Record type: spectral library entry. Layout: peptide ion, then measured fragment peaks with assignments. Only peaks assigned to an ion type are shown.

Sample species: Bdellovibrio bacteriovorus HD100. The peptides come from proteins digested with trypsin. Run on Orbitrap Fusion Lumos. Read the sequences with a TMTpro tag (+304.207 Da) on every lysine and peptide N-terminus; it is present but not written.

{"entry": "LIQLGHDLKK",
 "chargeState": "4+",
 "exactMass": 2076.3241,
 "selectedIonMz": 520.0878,
 "mz": [110.071, 253.092, 305.214, 310.114, 390.303, 416.935, 418.298, 435.942, 442.314, 451.319, 498.855, 531.381, 541.318, 556.369, 624.898, 653.409, 659.440, 709.952, 765.467, 772.527, 829.546],
 "ab": [489, 106, 208, 104, 187, 318, 1000, 108, 333, 443, 506, 959, 378, 966, 380, 632, 855, 230, 153, 205, 480],
 "assignment": ["imm. H", "int HD", "intact tag", "int GHD", "a1", "y5+++", "b1", "y6+++", "y2++", "y1", "y3++", "b2", "b7++", "y4++", "y5++", "y6++", "b3", "y7++", "y8-NH3++", "b4", "b5"]}
Match confidence: 0.99

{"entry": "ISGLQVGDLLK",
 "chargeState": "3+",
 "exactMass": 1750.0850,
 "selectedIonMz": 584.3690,
 "mz": [272.124, 305.215, 418.299, 451.320, 505.330, 562.352, 564.404, 647.442, 675.436, 677.491, 775.499, 803.493, 849.536, 1074.610],
 "ab": [122, 101, 197, 1000, 74, 765, 639, 137, 606, 107, 85, 523, 124, 151],
 "assignment": ["int VGD", "intact tag", "b1", "y1", "b2", "b3", "y2", "a4", "b4", "y3", "a5", "b5", "y5", "b8"]}
Match confidence: 0.99

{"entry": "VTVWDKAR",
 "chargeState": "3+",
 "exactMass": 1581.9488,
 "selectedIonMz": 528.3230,
 "mz": [305.214, 339.733, 376.287, 404.283, 505.330, 590.343, 604.399, 669.403, 905.507, 979.566, 1179.682],
 "ab": [671, 1000, 279, 884, 558, 418, 674, 276, 503, 525, 588],
 "assignment": ["intact tag", "y3++", "a1", "b1", "b2", "y7++", "b3", "b6++", "b5", "y5", "y7"]}
Match confidence: 0.98